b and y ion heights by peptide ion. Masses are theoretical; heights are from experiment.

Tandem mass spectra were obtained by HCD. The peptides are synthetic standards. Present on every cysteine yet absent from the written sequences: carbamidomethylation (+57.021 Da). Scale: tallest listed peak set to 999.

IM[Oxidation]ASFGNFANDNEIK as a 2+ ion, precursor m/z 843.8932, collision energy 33
(261.1267) 999 [b(2)], (1121.5222) 675 [y(10)], (803.3893) 637 [y(7)], (1426.6598) 544 [y(13)], (332.1638) 433 [b(3)], (1268.5906) 424 [y(11)],
(732.3522) 414 [y(6)], (147.1128) 358 [y(1)], (1355.6227) 339 [y(12)], (950.4578) 337 [y(8)], (503.2824) 327 [y(4)], (260.1969) 232 [y(2)],
(1064.5007) 189 [y(9)], (618.3093) 187 [y(5)], (419.1959) 116 [b(4)]

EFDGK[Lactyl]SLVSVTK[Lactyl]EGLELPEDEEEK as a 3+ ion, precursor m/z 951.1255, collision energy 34
(875.3629) 999 [y(7)], (147.1128) 261 [y(1)], (988.4470) 259 [y(8)], (1117.4895) 176 [y(9)], (1287.5951) 123 [y(11)], (1288.6105) 115 [b(22)²⁺],
(948.4673) 112 [b(8)], (649.2675) 103 [y(5)], (649.2828) 103 [b(5)], (534.2406) 93 [y(4)], (1416.6377) 89 [y(12)], (849.3989) 70 [b(7)],
(778.3101) 64 [y(6)], (1230.5736) 52 [y(10)], (736.3148) 49 [b(6)], (276.1554) 46 [y(2)], (405.1980) 42 [y(3)], (277.1183) 41 [b(2)]

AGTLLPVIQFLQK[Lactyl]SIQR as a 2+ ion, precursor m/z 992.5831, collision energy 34
(1528.8846) 999 [y(12)], (1219.6793) 232 [y(9)], (1332.7634) 162 [y(10)], (1091.6207) 144 [y(8)], (343.1976) 129 [b(4)], (230.1135) 109 [b(3)],
(944.5524) 106 [y(7)], (831.4683) 102 [y(6)], (503.2936) 68 [y(4)], (1641.9686) 57 [y(13)], (703.4097) 52 [y(5)], (1431.8318) 48 [y(11)],
(456.2816) 45 [b(5)], (175.1190) 37 [y(1)], (303.1775) 26 [y(2)], (764.9459) 22 [y(12)²⁺], (416.2616) 16 [y(3)], (652.4028) 11 [b(7)]

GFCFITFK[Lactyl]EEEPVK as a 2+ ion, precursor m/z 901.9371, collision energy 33
(1178.5940) 999 [y(9)], (343.2340) 662 [y(3)], (1291.6780) 433 [y(10)], (1077.5463) 394 [y(8)], (930.4778) 376 [y(7)], (365.1278) 314 [b(3)],
(730.3618) 247 [y(6)], (1438.7465) 226 [y(11)], (147.1128) 209 [y(1)], (205.0972) 185 [b(2)], (601.3192) 182 [y(5)], (472.2766) 165 [y(4)],
(246.1812) 70 [y(2)], (1656.7615) 35 [b(13)], (512.1962) 15 [b(4)], (726.3279) 10 [b(6)]

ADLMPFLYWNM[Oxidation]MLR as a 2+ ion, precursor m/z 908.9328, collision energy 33
(300.1554) 999 [b(3)], (1386.6697) 581 [y(10)], (1029.4645) 505 [y(7)], (866.4011) 417 [y(6)], (1142.5486) 310 [y(8)], (175.1190) 244 [y(1)],
(680.3218) 193 [y(5)], (187.0713) 163 [b(2)], (1289.6169) 136 [y(9)], (288.2030) 94 [y(2)], (566.2789) 68 [y(4)], (693.8385) 47 [y(10)²⁺],
(431.1959) 44 [b(4)]

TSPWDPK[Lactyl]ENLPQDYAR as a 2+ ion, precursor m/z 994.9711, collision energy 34
(1402.6962) 999 [y(11)], (749.3577) 668 [y(6)], (409.2194) 255 [y(3)], (976.4847) 204 [y(8)], (1105.5272) 203 [y(9)], (1517.7230) 182 [y(12)],
(701.8517) 181 [y(11)²⁺], (175.1190) 175 [y(1)], (862.4418) 113 [y(7)], (1305.6433) 76 [y(10)], (524.2463) 47 [y(4)], (900.9312) 45 [y(14)²⁺],
(246.1561) 45 [y(2)], (587.2460) 28 [b(5)], (1703.8024) 26 [y(13)], (1800.8551) 17 [y(14)], (1240.5845) 15 [b(10)], (286.1397) 15 [b(3)],
(189.0870) 14 [b(2)]

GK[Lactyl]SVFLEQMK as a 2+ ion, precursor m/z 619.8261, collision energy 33
(981.5074) 999 [y(8)], (795.4069) 644 [y(6)], (258.1448) 622 [b(2)], (894.4753) 313 [y(7)], (345.1768) 298 [b(3)], (535.2545) 285 [y(4)],
(648.3385) 281 [y(5)], (406.2119) 187 [y(3)], (278.1533) 120 [y(2)], (147.1128) 114 [y(1)], (444.2453) 13 [b(4)], (591.3137) 11 [b(5)],
(591.3154) 11 [y(9)²⁺]

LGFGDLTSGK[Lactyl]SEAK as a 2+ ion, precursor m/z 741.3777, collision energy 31
(879.4418) 999 [y(8)], (147.1128) 625 [y(1)], (778.3941) 485 [y(7)], (434.2245) 444 [y(4)], (691.3621) 399 [y(6)], (1164.5742) 367 [y(11)],
(218.1499) 308 [y(2)], (490.2296) 295 [b(5)], (992.5259) 280 [y(9)], (171.1128) 279 [b(2)], (634.3406) 138 [y(5)], (1107.5529) 126 [y(10)],
(704.3614) 118 [b(7)], (603.3137) 116 [b(6)], (656.3250) 94 [y(12)²⁺], (318.1812) 40 [b(3)], (1311.6427) 37 [y(12)], (791.3934) 21 [b(8)],
(848.4149) 17 [b(9)], (1335.6427) 12 [b(13)]

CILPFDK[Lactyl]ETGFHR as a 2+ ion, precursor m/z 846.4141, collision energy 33
(1305.6222) 999 [y(10)], (653.3148) 347 [y(10)²⁺], (946.4741) 217 [y(7)], (1061.5011) 175 [y(8)], (1418.7063) 171 [y(11)], (1208.5695) 134 [y(9)],
(175.1190) 130 [y(1)], (617.3154) 126 [y(5)], (746.3580) 88 [y(6)], (709.8568) 68 [y(11)²⁺], (516.2678) 67 [y(4)], (604.7884) 43 [y(9)²⁺],
(312.1779) 41 [y(2)], (588.7839) 31 [b(9)²⁺], (459.2463) 20 [y(3)], (531.2542) 17 [y(8)²⁺], (473.7407) 13 [y(7)²⁺]

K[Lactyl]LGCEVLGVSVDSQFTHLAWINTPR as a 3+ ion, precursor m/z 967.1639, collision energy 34
(857.4628) 999 [y(7)], (786.4257) 710 [y(6)], (1014.5185) 640 [y(18)²⁺], (970.5469) 550 [y(8)], (1071.0605) 520 [y(19)²⁺], (1107.6058) 508 [y(9)],
(1355.7219) 496 [y(11)], (314.2074) 485 [b(2)], (1208.6534) 484 [y(10)], (371.2289) 437 [b(3)], (965.4724) 434 [b(17)²⁺], (936.4736) 420 [y(16)²⁺],
(600.3464) 375 [y(5)], (487.2623) 363 [y(4)], (1685.8395) 353 [y(14)], (272.1717) 309 [y(2)], (1871.9398) 306 [y(16)], (1570.8125) 293 [y(13)],
(175.1190) 232 [y(1)], (785.9099) 223 [y(13)²⁺], (1929.9375) 221 [b(17)], (1120.5947) 154 [y(20)²⁺], (1483.7805) 144 [y(12)], (986.0078) 140 [y(17)²⁺],
(373.2194) 132 [y(3)], (1784.9078) 95 [y(15)], (1185.1161) 83 [y(21)²⁺], (554.3065) 80 [y(9)²⁺], (843.4233) 62 [y(14)²⁺], (892.9576) 59 [y(15)²⁺],
(929.4761) 53 [b(8)], (678.3646) 49 [y(11)²⁺], (1150.5726) 41 [b(20)²⁺]

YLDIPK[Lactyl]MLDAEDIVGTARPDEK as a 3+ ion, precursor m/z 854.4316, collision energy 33
(392.1816) 999 [b(3)], (1029.0146) 607 [y(18)²⁺], (873.4370) 391 [b(15)²⁺], (873.4424) 391 [y(8)], (277.1547) 316 [b(2)], (972.5109) 208 [y(9)],
(1400.7015) 179 [y(13)], (1515.7285) 156 [y(14)], (1759.8531) 127 [y(16)], (1200.6219) 126 [y(11)], (1085.5950) 124 [y(10)], (1329.6644) 112 [y(12)],
(1628.8126) 110 [y(15)], (980.4882) 104 [y(17)²⁺], (276.1554) 93 [y(2)], (488.2351) 76 [y(4)], (147.1128) 59 [y(1)], (880.4302) 55 [y(16)²⁺],
(543.3011) 54 [y(10)²⁺], (816.4210) 45 [y(7)], (959.4794) 42 [b(17)²⁺], (644.3362) 42 [y(5)], (715.3734) 38 [y(6)], (1086.0563) 32 [b(19)²⁺],
(1143.5697) 32 [b(20)²⁺], (814.9099) 31 [y(15)²⁺], (1361.6658) 25 [b(11)], (505.2657) 23 [b(4)], (1143.0701) 23 [y(20)²⁺], (486.7591) 21 [y(9)²⁺],
(665.3359) 21 [y(12)²⁺], (700.8544) 18 [y(13)²⁺], (758.3679) 15 [y(14)²⁺], (933.4750) 13 [b(7)], (437.2249) 13 [y(8)²⁺], (681.3365) 10 [b(11)²⁺],
(802.4345) 9 [b(6)], (1959.9692) 7 [y(17)]